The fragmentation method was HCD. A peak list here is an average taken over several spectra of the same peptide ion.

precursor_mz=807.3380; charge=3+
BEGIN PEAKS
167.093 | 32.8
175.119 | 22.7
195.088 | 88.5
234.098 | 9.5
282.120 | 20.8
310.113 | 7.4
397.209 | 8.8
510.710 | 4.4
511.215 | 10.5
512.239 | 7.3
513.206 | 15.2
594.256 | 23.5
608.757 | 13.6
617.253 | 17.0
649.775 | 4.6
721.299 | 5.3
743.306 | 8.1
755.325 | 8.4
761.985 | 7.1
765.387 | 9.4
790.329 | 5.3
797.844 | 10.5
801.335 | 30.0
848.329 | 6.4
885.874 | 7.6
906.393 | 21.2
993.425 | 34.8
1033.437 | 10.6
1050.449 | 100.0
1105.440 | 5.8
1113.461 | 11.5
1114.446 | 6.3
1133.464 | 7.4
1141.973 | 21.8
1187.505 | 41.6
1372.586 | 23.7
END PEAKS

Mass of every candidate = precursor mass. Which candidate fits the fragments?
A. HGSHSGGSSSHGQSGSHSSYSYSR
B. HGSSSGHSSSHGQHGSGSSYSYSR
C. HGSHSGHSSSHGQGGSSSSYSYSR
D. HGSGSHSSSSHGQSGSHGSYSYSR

B

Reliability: 0.99
Annotated peaks: 167.09 [a2], 175.12 [y1], 195.09 [b2], 282.12 [b3], 513.21 [b6], 594.26 [y11^2+], 617.25 [b13^2+], 649.78 [y12-17^2+], 755.33 [y14^2+], 790.33 [y15-17^2+], 801.34 [precursor-18^3+], 885.87 [y17^2+], 906.39 [y8], 993.43 [y9], 1050.45 [y10], 1105.44 [b12], 1113.46 [y22^2+], 1114.45 [b23-18^2+], 1133.46 [y23-17^2+], 1141.97 [y23^2+], 1187.51 [y11], 1372.59 [y13]